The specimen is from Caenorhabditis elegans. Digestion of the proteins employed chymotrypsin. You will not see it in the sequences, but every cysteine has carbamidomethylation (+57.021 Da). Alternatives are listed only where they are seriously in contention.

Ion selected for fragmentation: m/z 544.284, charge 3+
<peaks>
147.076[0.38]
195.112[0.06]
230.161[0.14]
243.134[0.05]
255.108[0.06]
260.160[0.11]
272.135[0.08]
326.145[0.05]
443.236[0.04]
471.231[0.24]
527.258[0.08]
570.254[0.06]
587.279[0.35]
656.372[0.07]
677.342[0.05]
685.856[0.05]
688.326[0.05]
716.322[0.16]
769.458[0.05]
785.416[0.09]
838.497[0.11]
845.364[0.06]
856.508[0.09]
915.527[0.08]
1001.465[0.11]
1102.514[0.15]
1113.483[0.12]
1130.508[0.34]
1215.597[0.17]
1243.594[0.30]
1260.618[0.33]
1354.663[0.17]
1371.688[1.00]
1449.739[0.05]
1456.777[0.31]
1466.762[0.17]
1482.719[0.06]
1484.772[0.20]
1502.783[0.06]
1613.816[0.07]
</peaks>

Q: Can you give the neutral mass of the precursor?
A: 1629.830 Da, the result of (m/z minus 1.00728) times 3.

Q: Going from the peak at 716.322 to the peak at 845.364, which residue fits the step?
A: The gap comes to 129.042. The residue that fits is glutamate (E), residue mass 129.043.

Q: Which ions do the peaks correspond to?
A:
  1371.69 b11
  147.08 y1
  587.28 b5
  1130.51 b9
  1456.78 a12
  1243.59 b10
  1484.77 b12
  1215.60 a10
  1354.66 b11-NH3
  1466.76 b12-H2O
  716.32 b6
  1102.51 a9
  1113.48 b9-NH3
  260.16 y2
  1001.47 b8
  272.14 b2
  915.53 y7
  845.36 b7
  255.11 b2-NH3
  570.25 b5-NH3
  688.33 a6
  677.34 b11-H2O 2+
  243.13 y2-NH3
  769.46 y6-NH3

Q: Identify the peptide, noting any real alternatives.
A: RDLSDEEREIKLQ 99%

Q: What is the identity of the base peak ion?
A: The peak at m/z 1371.688 is the ion b11, which here means the first 11 residues (RDLSDEEREIK), charge 1+.

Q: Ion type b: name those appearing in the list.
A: b2, b5, b6, b7, b8, b9, b10, b11 and b12.